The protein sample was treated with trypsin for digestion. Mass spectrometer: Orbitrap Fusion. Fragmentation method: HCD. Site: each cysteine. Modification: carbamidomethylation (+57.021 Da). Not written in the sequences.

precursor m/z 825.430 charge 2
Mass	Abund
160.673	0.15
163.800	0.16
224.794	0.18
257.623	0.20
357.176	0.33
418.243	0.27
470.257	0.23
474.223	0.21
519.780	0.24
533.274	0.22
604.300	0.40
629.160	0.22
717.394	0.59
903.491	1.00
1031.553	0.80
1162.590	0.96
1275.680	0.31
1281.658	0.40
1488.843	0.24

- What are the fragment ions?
  357.176: b4-H2O, 418.243: y4, 470.257: b5-H2O, 533.274: y5, 604.300: y6, 717.394: y7, 903.491: y9, 1031.553: y10, 1162.590: y11, 1275.680: y12

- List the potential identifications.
  SSLSLMQSVIADATAR [confident, 99%]

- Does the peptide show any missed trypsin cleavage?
  None.

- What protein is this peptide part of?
  Pseudomonalisin (pcp4, A0A0D8FTV2), residues 263 to 278.